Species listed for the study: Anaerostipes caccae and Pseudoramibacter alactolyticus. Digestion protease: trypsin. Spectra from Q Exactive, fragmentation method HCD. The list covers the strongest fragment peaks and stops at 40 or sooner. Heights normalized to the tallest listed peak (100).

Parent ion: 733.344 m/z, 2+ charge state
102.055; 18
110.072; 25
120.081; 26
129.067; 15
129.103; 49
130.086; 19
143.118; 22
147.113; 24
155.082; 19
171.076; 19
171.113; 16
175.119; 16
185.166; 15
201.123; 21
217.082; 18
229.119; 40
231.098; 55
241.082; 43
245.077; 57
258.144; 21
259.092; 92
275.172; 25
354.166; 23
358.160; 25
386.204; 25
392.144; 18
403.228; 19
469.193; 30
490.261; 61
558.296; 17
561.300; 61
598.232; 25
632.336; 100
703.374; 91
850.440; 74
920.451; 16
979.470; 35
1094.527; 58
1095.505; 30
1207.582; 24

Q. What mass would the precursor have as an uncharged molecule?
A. The neutral mass is 1464.673 Da, from (m/z − 1.00728) × 2.

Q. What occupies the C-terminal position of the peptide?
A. Lysine, K.

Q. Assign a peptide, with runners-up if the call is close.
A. EELDEFAAASQQK
P(correct): 99%

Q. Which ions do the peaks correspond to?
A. y6 632.336, b2 259.092, y7 703.374, y8 850.440, y4 490.261, y5 561.300, internal-DE 245.077, a2 231.098, y1-H2O 129.103, b2-H2O 241.082, internal-LD 229.119, y9 979.470, b4-H2O 469.193, imm(F) 120.081, y2 275.172, b5-H2O 598.232, internal-ELD 358.160, y3-NH3 386.204, y11 1207.582, y1 147.113, b3-H2O 354.166, y2-NH3 258.144, internal-LD-CO 201.123, y3 403.228, y1-NH3 130.086, internal-DE-CO 217.082, internal-DEF 392.144, a1 102.055